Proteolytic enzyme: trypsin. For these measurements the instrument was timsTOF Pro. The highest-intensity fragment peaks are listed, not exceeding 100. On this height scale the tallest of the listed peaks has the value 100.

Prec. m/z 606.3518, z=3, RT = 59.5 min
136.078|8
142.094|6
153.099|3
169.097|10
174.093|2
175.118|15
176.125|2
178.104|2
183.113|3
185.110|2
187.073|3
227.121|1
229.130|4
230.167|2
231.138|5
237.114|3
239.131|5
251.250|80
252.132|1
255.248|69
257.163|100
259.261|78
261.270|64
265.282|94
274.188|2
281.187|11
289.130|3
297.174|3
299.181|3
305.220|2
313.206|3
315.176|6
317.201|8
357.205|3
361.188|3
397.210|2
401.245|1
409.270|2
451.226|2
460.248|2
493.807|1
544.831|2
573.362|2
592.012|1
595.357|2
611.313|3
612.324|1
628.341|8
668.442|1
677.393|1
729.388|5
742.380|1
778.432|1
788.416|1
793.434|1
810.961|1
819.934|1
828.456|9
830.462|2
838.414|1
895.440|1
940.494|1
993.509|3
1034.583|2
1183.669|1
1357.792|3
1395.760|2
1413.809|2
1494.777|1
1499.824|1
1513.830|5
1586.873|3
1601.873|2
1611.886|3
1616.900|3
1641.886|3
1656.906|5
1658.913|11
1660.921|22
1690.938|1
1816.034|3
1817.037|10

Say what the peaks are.
175.118	y1
274.188	y2
460.248	y4
628.341	y6
729.388	y7
993.509	y9
544.831	b4^2
595.357	b5^2
1357.792	b7
257.163	y2-NH3
611.313	y6-NH3
1817.037	precursor
136.078	immonium Y

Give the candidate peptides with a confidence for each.
[TMTpro]-SK[TMTpro]YTTPAGEVR - 99%

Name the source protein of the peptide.
Importin subunit beta-1 (I79_005692, G3H5V0), residues 68 to 78; it is shared, with other genes numbering 2.

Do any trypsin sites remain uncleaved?
1 altogether: after K2.

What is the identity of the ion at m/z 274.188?
That peak, m/z 274.188, is y2: the last 2 residues (VR), charge 1+.